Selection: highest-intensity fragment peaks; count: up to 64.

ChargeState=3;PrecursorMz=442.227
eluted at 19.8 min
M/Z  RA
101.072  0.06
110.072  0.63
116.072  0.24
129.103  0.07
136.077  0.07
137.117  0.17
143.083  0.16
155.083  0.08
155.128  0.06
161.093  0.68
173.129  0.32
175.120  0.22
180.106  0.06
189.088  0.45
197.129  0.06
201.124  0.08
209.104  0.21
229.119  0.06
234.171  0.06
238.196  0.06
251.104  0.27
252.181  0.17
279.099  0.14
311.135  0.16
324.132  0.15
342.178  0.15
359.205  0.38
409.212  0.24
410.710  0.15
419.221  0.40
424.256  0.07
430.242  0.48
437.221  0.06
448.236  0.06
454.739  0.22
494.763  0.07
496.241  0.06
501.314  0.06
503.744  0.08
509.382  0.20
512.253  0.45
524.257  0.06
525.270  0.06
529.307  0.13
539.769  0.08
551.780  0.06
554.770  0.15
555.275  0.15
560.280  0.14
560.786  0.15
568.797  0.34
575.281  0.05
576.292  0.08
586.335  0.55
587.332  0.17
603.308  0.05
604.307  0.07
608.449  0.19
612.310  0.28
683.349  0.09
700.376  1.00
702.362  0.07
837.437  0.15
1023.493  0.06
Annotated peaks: 700.376 is y7, 161.093 is a2, 110.072 is immonium H, 586.335 is y6, 430.242 is y4, 512.253 is y10^2+, 189.088 is b2, 419.221 is y8^2+, 359.205 is y3, 568.797 is y11^2+, 173.129 is internal SI-CO, 612.310 is y12^2+, 175.120 is y1, 454.739 is y9^2+, 209.104 is internal AH, 342.178 is y3-NH3, 324.132 is internal DAH, 837.437 is y8, 410.710 is y8-NH3^2+, 560.786 is y11-NH3^2+ M+1, 560.280 is y11-NH3^2+, 529.307 is y5, 683.349 is y7-NH3, 201.124 is internal SI, 503.744 is y10-NH3^2+, 1023.493 is y10, 229.119 is internal ID, 180.106 is y3^2+, 603.308 is y12-H2O^2+
Proposed peptides:
1. TSIDAHNGVAPSR, probability 99%
Modified residues: none
Molecular formula: C54H89N19O20
Intensity explained: 68%
Cleavages seen: 11 of 12
Precursor neutral mass: 1323.659 Da

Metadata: The analysed material came from Homo sapiens. Recorded for this sample: extract: whole proteome; method: triplex SILAC (light/medium/heavy), basic reversed-phase fractionation, Q Exactive; silac mix: light DMSO, medium lenalidomide 1 uM, heavy lenalidomide 10 uM; fraction: 13. Dissociation method: HCD.